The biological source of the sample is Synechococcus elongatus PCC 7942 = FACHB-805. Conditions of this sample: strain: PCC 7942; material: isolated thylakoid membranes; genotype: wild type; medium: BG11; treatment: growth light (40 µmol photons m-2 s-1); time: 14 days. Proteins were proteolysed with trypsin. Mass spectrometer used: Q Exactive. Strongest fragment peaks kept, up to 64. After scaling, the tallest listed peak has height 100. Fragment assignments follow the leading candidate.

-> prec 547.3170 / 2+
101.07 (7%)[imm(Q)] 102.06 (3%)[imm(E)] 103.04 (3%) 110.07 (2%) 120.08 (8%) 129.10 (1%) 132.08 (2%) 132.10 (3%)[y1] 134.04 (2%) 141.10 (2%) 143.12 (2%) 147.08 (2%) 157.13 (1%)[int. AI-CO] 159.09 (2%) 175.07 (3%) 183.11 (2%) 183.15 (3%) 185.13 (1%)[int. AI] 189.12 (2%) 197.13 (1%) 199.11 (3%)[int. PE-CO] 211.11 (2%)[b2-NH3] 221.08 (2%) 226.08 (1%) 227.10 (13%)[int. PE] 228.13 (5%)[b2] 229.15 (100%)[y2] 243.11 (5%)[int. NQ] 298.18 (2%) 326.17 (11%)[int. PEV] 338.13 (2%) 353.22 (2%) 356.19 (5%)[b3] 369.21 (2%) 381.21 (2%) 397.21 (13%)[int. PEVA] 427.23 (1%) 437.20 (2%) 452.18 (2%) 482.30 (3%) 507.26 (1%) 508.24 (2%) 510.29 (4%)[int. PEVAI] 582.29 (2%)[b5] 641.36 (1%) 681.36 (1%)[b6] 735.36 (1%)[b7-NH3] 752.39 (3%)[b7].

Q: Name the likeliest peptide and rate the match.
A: LNQPEVAIPL - 99%

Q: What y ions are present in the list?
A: y1 and y2.

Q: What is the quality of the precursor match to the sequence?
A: From the calculated m/z, 547.3162, an error of +1.4 ppm follows.

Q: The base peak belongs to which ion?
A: The ion at m/z 229.15 is y2, corresponding to the last 2 residues (PL), charge 1+.

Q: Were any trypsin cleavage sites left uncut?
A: Missed cleavages: none.